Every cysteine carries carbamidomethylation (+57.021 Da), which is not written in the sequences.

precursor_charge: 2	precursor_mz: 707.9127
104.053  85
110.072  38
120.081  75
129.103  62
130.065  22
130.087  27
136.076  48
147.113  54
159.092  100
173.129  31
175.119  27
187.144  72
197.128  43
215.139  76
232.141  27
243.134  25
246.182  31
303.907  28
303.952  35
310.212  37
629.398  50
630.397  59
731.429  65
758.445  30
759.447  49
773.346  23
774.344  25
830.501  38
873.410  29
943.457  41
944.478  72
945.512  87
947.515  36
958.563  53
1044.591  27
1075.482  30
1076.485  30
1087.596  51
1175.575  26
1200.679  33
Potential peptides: {"ITLEQVTQLLEK": "99%"}
Mods: none | Chemical formula: C63H111N15O21 | Calculated monoisotopic mass: 1413.8079 Da | Explained intensity: 34% | Order not shown by the fragments: I1-T2, T7-E11
Peak assignments:
104.053  85 = ?
110.072  38 = ?
120.081  75 = ?
129.103  62 = y1-H2O+
130.065  22 = ?
130.087  27 = y1-NH3+
136.076  48 = ?
147.113  54 = y1+
159.092  100 = ?
173.129  31 = ?
175.119  27 = ?
187.144  72 = a2+
197.128  43 = b2-H2O+
215.139  76 = b2+
232.141  27 = ?
243.134  25 = ?
246.182  31 = ?
303.907  28 = ?
303.952  35 = ?
310.212  37 = b3-H2O+
629.398  50 = ?
630.397  59 = ?
731.429  65 = y6+
758.445  30 = ?
759.447  49 = ?
773.346  23 = ?
774.344  25 = ?
830.501  38 = y7+
873.410  29 = ?
943.457  41 = ?
944.478  72 = ?
945.512  87 = ?
947.515  36 = ?
958.563  53 = y8+
1044.591  27 = ?
1075.482  30 = ?
1076.485  30 = ?
1087.596  51 = y9+
1175.575  26 = ?
1200.679  33 = y10+

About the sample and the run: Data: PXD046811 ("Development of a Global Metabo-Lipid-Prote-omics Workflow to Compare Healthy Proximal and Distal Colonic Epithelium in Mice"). This one is from Mus musculus. Recorded for this sample: genotype: wild type; health: healthy. The proteins had been digested by trypsin. These are HCD spectra acquired on Q Exactive HF-X.